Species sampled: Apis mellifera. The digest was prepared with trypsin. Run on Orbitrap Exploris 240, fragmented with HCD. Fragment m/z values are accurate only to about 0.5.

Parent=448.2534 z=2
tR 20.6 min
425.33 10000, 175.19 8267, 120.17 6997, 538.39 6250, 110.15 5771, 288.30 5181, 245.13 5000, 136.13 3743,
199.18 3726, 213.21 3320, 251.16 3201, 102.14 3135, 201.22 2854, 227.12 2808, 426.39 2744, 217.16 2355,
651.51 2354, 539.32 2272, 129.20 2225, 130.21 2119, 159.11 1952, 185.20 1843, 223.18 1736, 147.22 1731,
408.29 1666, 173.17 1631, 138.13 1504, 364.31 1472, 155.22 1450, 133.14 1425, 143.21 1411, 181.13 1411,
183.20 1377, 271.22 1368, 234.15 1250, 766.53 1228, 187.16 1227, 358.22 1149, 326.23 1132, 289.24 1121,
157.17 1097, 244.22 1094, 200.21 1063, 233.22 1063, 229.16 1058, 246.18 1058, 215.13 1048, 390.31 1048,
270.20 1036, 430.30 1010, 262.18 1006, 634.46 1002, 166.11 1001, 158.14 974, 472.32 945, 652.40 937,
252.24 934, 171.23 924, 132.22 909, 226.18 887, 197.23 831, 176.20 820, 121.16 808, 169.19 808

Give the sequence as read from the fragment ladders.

The precursor ion at m/z 448.2534 carries charge 2+, so its neutral mass is 894.492 Da.

From a start of water plus a proton (19.018), the y ions read from the C-terminal end:
y1 175.19: +156.17 = R
y2 288.30: +113.11 = L/I
y3 425.33: +137.03 = H
y4 538.39: +113.06 = L/I
y5 651.51: +113.12 = L/I
y6 766.53: +115.02 = D
What remains between the final y ion and the whole peptide (MH+)? 128.97 = E

b ions read from the N-terminal end; the starting point is a proton (1.007):
b2 245.13: +244.12 = a gap, perhaps D + E, or F + P, or L/I + M, or M(+15.99) + P
b3 358.22: +113.09 = L/I

Peptide match EDLLHLR; calc. mass 894.492 Da. These steps cannot tell L from I.

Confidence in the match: confident
Marked peaks: 102.14 is a(1) | 110.15 is immonium H | 157.17 is y(1)-H2O | 175.19 is y(1) | 217.16 is a(2) | 227.12 is b(2)-H2O | 245.13 is b(2) | 271.22 is y(2)-NH3 | 288.30 is y(2) | 326.23 is y(5)²⁺ | 358.22 is b(3) | 408.29 is y(3)-NH3 | 425.33 is y(3) | 426.39 is y(3)+i | 538.39 is y(4) | 539.32 is y(4)+i | 634.46 is y(5)-NH3 | 651.51 is y(5) | 652.40 is y(5)+i | 766.53 is y(6)